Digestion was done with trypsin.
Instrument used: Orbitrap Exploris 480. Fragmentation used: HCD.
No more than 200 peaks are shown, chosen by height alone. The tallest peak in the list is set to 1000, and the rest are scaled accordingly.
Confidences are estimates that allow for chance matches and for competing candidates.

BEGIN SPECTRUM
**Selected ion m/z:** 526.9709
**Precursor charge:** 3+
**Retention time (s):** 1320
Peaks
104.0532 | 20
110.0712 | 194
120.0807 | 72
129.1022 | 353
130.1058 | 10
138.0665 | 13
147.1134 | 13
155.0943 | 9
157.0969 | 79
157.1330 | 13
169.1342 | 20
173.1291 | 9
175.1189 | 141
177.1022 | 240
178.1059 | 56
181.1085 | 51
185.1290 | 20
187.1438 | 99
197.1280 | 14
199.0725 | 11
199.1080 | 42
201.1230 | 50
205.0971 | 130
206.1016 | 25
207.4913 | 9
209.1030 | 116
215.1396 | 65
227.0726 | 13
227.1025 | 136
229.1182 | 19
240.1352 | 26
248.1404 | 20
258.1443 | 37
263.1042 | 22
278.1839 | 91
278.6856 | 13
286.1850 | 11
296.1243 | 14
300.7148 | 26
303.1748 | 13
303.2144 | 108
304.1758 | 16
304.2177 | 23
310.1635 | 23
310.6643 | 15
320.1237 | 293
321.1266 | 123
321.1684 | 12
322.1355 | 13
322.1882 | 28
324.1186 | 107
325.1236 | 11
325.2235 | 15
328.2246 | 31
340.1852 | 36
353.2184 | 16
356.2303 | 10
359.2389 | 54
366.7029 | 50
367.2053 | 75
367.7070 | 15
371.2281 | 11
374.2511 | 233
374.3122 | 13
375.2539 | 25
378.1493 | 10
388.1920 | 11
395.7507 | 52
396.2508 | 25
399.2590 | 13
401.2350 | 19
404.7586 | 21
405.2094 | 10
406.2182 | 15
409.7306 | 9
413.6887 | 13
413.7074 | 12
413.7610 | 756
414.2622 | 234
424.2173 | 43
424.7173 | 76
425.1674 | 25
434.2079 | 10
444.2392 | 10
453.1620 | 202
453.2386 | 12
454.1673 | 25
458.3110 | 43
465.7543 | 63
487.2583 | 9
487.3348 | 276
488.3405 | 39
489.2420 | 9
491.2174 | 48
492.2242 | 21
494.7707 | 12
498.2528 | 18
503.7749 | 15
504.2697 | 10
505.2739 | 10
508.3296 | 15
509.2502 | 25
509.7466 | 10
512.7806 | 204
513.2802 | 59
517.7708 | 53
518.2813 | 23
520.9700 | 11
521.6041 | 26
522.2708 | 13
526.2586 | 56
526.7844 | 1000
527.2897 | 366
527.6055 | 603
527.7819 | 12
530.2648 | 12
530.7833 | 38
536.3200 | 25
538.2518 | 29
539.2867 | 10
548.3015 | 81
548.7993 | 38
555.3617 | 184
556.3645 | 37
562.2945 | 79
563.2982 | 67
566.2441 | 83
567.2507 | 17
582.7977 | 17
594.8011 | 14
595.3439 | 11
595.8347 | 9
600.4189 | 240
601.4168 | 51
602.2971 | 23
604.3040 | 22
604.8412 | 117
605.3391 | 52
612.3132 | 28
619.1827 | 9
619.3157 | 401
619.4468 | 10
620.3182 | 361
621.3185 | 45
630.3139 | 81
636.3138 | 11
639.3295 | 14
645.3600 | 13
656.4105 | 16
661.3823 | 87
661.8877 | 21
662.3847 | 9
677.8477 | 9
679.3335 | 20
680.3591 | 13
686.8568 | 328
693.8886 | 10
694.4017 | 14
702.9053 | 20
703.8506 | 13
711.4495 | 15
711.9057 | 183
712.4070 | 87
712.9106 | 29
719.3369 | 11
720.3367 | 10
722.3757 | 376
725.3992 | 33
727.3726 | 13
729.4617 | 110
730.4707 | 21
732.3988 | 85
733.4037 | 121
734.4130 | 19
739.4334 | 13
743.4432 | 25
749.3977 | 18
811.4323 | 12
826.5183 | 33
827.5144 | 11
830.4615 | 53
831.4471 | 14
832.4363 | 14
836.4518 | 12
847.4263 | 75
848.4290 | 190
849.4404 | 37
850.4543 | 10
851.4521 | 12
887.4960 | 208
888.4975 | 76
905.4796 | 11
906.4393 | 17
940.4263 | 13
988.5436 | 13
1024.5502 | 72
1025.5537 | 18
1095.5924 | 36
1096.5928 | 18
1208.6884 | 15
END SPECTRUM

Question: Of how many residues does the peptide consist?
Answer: It contains 16 residues.

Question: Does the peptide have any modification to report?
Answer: None to report.

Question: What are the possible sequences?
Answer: GVTIIAHGSSTPVAIR, probability 99%

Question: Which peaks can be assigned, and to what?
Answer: {"129.1022": "a2", "887.4960": "y9", "512.7806": "b11^2", "110.0712": "immonium H", "555.3617": "y5", "711.9057": "y14^2", "175.1189": "y1", "604.8412": "y12^2", "278.1839": "y5^2", "661.3823": "y13^2", "712.4070": "y14^2 13C", "548.3015": "y11^2", "157.0969": "b2", "888.4975": "y9 13C", "1024.5502": "b11", "513.2802": "b11^2 13C", "359.2389": "y3", "830.4615": "y8", "605.3391": "y12^2 13C", "458.3110": "y4", "548.7993": "y11^2 13C", "556.3645": "y5 13C", "258.1443": "b3", "1095.5924": "y11", "328.2246": "int. TII", "712.9106": "y14^2 13C2", "322.1882": "int. IAH", "240.1352": "b3-18", "743.4432": "y7", "661.8877": "y13^2 13C", "702.9053": "b15^2", "1025.5537": "b11 13C", "1096.5928": "y11 13C", "353.2184": "b4-18", "656.4105": "y6", "503.7749": "b11-18^2", "1208.6884": "y12", "278.6856": "y5^2 13C", "399.2590": "int. TIIA", "836.4518": "b9", "453.2386": "b10-18^2", "905.4796": "b10-18", "520.9700": "precursor-18^3", "371.2281": "b4", "693.8886": "b15-18^2", "130.1058": "a2 13C", "539.2867": "y11-18^2", "504.2697": "y10-17^2", "409.7306": "b9-18^2", "662.3847": "y13^2 13C2", "595.8347": "y12-18^2"}

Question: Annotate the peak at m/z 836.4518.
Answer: m/z 836.4518 is due to b9, that is, the first 9 residues (GVTIIAHGS), charge 1+.

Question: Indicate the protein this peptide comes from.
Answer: Phosphate acyltransferase (plsX, B2UMF9), residues 297 to 312.

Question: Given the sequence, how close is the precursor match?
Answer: That is an error of +1.2 ppm, since the calculated m/z is 526.9703.